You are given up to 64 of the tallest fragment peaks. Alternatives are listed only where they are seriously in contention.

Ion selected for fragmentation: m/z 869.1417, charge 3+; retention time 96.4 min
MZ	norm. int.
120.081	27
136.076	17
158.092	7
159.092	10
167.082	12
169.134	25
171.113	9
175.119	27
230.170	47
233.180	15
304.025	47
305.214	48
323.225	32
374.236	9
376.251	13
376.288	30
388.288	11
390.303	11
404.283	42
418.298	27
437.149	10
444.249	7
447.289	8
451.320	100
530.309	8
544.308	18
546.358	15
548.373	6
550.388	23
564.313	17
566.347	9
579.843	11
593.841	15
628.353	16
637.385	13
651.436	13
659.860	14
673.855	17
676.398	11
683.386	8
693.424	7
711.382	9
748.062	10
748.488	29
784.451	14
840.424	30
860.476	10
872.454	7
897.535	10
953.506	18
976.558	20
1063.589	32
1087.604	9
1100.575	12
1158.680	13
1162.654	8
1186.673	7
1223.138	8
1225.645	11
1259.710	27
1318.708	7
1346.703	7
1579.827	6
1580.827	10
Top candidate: (+304.21)-ARPEELSVC(+57.02)PVSGGLSNLLFR
Match confidence: very strong, 99%
Runners-up: nothing close
Molecular formula: C108[13C]7H190N30[15N]2O34S
Calculated mass: 2604.4018 Da
Error: +0.5 ppm
Share of listed intensity explained: 28%
Backbone bonds with an ion: 10 of 20
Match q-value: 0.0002
Protein match: Choline/ethanolamine kinase (Chkb, O54783)
Organism: Rattus norvegicus
Residues the ladder does not order: R2-E5, L6-S7, L15-F20
Peak annotations: 175.119: y1 | 976.558: y9 | 1063.589: y10 | 1162.654: y11 | 1259.710: y12 | 376.251: b1 | 444.249: b5++ | 1087.604: b7 | 544.308: b7++ | 1186.673: b8 | 593.841: b8++ | 1346.703: b9 | 673.855: b9++ | 872.454: b14++ | 158.092: y1-NH3 | 1158.680: a8 | 1318.708: a9 | 120.081: F immonium | 305.214: intact tag
Probable second peptide in the scan: (+304.21)-VC(+57.02)FELFADK(+304.21) (2+), giving 451.320: y1 | 564.313: b2 | 566.347: y2 | 637.385: y3 | 711.382: b3 | 784.451: y4 | 840.424: b4 | 897.535: y5 | 953.506: b5 | 1100.575: b6

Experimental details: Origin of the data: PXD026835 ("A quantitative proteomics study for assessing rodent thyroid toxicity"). The sample analysed here came from Rattus norvegicus. Sample conditions: strain: Wistar (RjHan:WI), male; material: liver; fraction: 1. For digestion, trypsin was used. Spectra were acquired by HCD fragmentation; the instrument was Q Exactive HF.